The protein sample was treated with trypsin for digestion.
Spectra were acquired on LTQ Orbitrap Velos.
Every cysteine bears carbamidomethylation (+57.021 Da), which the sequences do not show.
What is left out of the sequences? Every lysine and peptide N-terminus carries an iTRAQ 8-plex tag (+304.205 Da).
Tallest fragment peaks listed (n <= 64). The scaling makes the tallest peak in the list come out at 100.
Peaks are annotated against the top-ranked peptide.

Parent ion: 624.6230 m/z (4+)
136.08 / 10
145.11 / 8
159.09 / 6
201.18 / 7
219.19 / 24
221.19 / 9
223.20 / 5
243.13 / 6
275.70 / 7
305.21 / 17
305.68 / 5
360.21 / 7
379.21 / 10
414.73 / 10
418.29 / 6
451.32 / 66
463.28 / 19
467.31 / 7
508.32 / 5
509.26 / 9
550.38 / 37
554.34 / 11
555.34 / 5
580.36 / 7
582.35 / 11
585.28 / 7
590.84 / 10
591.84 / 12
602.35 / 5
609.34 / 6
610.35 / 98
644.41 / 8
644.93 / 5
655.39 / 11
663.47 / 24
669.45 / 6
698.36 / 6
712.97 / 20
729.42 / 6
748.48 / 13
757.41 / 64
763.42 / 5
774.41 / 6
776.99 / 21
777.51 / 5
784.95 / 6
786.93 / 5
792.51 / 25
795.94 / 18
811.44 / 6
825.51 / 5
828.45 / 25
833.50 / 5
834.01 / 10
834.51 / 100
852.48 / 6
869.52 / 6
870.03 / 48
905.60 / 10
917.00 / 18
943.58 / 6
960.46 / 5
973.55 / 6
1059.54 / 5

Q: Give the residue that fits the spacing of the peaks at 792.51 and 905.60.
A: The spacing comes out at 113.09. That corresponds to leucine or isoleucine (L/I), residue mass 113.08.

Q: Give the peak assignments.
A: 451.32 y1 +K, 550.38 y2 +V, 275.70 y2++, 663.47 y3 +L, 792.51 y4 +E, 905.60 y5 +I, 669.45 y6++ +K, 712.97 y7++ +S, 748.48 y8++ +A, 776.99 y9++ +G, 834.51 y10++ +N(deam), 870.03 y11++ +A, 580.36 y11+++, 463.28 b2 +TG, 610.35 b3 +F, 757.41 b4 +F, 828.45 b5 +A, 795.94 b10++, 852.48 b11++ +I, 917.00 b12++ +E, 825.51 y10-H2O++, 786.93 b10-H2O++, 582.35 a3, 729.42 a4, 243.13 internal-IE, 305.21 whole tag

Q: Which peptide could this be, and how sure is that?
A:
1. TGFFAN(deam)GASKIELVK: near certain, 99%

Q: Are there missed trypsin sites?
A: 1 missed, following K10.

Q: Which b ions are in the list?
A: b2, b3, b4, b5, b10, b11 and b12.